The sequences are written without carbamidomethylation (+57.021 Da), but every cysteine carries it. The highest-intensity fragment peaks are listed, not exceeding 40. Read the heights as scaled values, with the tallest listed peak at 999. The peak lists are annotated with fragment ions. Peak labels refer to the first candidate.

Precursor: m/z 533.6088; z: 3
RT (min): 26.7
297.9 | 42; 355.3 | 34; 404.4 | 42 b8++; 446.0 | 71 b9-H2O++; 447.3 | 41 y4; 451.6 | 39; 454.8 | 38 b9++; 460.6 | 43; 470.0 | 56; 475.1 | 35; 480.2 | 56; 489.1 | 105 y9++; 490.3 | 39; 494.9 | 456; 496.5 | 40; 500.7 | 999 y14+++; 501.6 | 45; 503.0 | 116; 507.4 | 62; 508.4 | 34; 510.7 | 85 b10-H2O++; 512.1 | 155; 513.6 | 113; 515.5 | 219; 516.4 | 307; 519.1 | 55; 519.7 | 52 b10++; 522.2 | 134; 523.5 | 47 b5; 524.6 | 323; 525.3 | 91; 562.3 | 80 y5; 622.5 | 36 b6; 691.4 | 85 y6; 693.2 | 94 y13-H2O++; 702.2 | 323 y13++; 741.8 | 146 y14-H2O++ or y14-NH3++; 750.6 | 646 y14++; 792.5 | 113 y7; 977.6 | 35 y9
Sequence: VPGRLVGQTEDENGK (high, 99%)
Modifications: none | Monoisotopic mass: 1597.8060 Da | Error: -0.9 ppm | Explained intensity: 55% | Cleavages seen: 8 of 14 | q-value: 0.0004 | Organism: Bacillus subtilis

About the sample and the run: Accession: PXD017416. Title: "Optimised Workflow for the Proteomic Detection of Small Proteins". The analysed material came from Bacillus subtilis subsp. subtilis str. 168. Sample conditions: strain: 168 trp+; material: cells; extract: Lys-C digest; method: LTQ Orbitrap Elite, CID. The technique used to fragment the peptides was CID. MS2 resolution: low (0.5 m/z tolerance).